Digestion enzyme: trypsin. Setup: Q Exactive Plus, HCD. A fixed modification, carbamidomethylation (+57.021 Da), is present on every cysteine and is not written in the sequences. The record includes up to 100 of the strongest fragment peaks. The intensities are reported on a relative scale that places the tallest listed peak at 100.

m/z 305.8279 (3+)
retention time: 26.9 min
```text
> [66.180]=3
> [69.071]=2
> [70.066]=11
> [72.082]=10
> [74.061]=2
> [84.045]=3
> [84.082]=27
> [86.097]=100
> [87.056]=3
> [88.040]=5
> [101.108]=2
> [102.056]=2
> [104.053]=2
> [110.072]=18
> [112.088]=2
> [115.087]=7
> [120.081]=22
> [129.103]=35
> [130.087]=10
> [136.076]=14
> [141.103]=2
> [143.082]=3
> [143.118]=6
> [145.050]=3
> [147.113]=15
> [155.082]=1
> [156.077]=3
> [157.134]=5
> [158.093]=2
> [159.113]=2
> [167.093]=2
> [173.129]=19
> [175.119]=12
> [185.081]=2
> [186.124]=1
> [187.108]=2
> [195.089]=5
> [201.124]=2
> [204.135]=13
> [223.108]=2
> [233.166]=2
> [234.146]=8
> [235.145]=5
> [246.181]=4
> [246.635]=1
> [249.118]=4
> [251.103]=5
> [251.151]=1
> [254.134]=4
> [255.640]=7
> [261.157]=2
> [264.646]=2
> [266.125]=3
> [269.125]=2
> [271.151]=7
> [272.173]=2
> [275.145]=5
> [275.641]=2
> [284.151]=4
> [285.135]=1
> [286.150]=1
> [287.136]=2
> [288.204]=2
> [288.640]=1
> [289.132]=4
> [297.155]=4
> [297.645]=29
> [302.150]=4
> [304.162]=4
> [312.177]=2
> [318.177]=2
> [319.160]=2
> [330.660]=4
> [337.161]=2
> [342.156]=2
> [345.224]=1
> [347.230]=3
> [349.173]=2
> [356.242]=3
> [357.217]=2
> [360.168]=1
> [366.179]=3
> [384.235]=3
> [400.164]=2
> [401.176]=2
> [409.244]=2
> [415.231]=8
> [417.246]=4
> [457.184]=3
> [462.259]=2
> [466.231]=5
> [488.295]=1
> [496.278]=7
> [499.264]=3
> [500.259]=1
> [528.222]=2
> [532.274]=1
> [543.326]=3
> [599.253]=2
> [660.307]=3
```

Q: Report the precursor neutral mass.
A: 914.462 Da [(m/z − 1.00728) × 3].

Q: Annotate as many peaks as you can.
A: 147.113 y(1), 74.061 y(1)^2, 204.135 y(2), 319.160 y(3), 466.231 y(4), 302.150 y(5)^2, 660.307 y(6), 330.660 y(6)^2, 366.179 y(7)^2, 129.103 y(1)-18, 130.087 y(1)-17, 186.124 y(2)-18, 187.108 y(2)-17, 157.134 a(2), 266.125 AGH internal, 337.161 AAGH internal, 342.156 GHF internal, 400.164 HFD internal, 457.184 GHFD internal, 84.082 K-17 immonium, 86.097 L/I immonium, 88.040 D immonium, 101.108 K immonium, 110.072 H immonium, 120.081 F immonium

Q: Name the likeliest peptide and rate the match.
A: LAAGHFDGK (confident, 99%)